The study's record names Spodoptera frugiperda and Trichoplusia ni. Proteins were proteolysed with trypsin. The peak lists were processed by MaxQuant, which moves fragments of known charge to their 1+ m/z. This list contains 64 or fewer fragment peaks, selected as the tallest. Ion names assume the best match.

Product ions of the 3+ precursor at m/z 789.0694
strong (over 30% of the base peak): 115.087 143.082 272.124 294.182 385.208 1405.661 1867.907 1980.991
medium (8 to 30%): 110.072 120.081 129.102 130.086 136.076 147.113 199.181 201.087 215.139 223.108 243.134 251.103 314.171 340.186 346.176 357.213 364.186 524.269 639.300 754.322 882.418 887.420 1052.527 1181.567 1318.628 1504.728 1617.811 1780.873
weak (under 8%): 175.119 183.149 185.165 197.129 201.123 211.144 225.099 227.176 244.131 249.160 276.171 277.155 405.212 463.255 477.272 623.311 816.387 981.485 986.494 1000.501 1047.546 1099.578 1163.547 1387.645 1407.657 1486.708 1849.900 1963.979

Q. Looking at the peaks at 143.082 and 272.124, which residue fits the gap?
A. Spacing 129.042 -> glutamate (E), residue mass 129.043.

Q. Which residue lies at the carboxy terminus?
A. K (lysine).

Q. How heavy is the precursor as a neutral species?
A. Applying (m/z − 1.00728) × 3 yields 2364.186 Da.

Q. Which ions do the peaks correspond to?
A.
b3	272.12
b2	143.08
y16	1867.91
y12	1405.66
a2	115.09
y2	294.18
b4	385.21
y17	1980.99
internal ISY	364.19
y13	1504.73
imm. Y	136.08
y11	1318.63
internal SY	251.10
y1-H2O	129.10
y7	882.42
internal EL	243.13
y14	1617.81
y15	1780.87
y9	1052.53
y1	147.11
imm. F	120.08
internal EL-CO	215.14
y4	524.27
y10	1181.57
internal LI-CO	199.18
imm. H	110.07
internal AE	201.09
a4	357.21
internal AEL	314.17
y5	639.30
internal SY-CO	223.11
y6	754.32
internal ISY-H2O	346.18
y1-NH3	130.09
y16-H2O	1849.90
y8	981.49
y18²⁺	1047.55
internal IS	201.12
internal SH	225.10
y17-NH3	1963.98
y2-NH3	277.16
internal LI	227.18
internal LISY	477.27
internal SYLV	463.26
a3	244.13
y3-H2O	405.21
y12-H2O	1387.65
y13-H2O	1486.71
y2-H2O	276.17

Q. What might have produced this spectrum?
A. AAELISYLVSHEAVKDDTEFK
Probability: 0.99

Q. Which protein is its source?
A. E2 ubiquitin-conjugating enzyme (SFRICE_004398, A0A2H1VE70, Spodoptera frugiperda), residues 444 to 464 (shared; other genes: 1).

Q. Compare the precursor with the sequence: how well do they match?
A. Error in ppm: +0.6 (calculated m/z 789.0689).